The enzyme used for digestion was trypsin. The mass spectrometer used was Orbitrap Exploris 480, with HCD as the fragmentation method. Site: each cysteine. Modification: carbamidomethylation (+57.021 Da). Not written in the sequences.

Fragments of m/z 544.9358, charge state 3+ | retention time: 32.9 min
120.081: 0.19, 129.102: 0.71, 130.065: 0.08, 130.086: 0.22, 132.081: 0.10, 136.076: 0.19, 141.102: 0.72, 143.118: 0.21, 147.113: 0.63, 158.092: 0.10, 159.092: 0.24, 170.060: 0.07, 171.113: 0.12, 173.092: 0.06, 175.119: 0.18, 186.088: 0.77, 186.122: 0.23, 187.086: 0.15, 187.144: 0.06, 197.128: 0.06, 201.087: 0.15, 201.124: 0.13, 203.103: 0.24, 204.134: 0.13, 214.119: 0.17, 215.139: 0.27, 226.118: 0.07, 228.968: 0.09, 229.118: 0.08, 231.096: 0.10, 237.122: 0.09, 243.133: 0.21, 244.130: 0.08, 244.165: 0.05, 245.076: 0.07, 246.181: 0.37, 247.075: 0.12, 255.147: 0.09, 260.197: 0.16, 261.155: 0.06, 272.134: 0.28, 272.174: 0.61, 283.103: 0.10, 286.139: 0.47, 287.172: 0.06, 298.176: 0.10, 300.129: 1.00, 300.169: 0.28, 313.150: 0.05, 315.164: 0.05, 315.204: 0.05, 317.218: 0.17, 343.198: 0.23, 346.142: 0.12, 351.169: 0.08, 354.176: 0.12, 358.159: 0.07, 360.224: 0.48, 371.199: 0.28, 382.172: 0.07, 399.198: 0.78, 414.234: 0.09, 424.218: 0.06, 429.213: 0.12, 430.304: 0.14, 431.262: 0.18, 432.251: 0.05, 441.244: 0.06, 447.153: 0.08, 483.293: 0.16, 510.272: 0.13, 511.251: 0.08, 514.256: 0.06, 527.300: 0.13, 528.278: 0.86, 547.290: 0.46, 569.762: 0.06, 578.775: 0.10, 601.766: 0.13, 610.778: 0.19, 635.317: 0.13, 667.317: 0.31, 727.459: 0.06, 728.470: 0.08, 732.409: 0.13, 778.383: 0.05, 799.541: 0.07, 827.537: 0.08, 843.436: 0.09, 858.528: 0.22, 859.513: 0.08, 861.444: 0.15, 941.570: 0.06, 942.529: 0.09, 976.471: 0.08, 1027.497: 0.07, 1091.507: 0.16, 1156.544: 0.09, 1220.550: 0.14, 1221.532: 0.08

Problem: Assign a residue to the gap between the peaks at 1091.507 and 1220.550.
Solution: For a gap of 129.043, the match is glutamate (E), with residue mass 129.043.

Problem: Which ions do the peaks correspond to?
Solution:
mz,ion
147.113,y1 +K
204.134,y2 +G
351.169,y3 +M[Oxidation]
547.290,y5 +PV
732.409,y7 +GK
861.444,y8 +E
976.471,y9 +D
1091.507,y10 +D
1220.550,y11 +E
610.778,y11++
667.317,y12++ +I
300.169,b2 +IW
129.102,y1-H2O
130.086,y1-NH3
186.122,y2-H2O
287.172,y3-CH4SO
483.293,y5-CH4SO
843.436,y8-H2O
1027.497,y10-CH4SO
1156.544,y11-CH4SO
578.775,y11-CH4SO++
601.766,y11-H2O++
635.317,y12-CH4SO++
272.174,a2
315.164,EGK internal
358.159,IED internal
429.213,WIE internal
159.092,immonium W

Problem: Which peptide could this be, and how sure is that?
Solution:
1. IWIEDDEGKPVM[Oxidation]GK: secure, 99%